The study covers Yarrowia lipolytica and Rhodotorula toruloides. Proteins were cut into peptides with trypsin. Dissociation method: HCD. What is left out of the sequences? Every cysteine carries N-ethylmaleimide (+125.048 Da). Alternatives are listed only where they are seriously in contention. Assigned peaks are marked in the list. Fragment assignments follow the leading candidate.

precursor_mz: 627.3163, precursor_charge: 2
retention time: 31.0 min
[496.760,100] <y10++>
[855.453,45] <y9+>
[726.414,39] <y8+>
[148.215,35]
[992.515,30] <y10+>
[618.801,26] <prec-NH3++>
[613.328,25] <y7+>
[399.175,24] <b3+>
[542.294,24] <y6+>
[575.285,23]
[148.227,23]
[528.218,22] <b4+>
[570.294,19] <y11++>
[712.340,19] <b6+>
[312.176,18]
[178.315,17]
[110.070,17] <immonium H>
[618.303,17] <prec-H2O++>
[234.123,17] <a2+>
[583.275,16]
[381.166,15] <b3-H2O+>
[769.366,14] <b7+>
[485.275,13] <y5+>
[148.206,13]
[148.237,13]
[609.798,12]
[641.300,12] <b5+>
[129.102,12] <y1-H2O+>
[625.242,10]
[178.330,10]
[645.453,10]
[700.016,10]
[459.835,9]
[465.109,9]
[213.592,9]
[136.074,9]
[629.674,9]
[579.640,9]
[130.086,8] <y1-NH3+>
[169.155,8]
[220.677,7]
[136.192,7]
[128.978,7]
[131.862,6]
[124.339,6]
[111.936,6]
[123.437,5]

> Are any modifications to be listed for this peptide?
Modifications to report: none.

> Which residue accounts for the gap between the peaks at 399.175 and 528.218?
That is a gap of 129.043, so it matches glutamate (E) (residue mass 129.043).

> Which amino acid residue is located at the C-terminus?
Lysine (K).

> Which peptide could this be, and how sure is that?
1. NFHELAGPPGSK	very high

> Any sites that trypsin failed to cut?
The peptide contains none.

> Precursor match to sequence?
That is an error of -1.6 ppm, since the calculated m/z is 627.3173.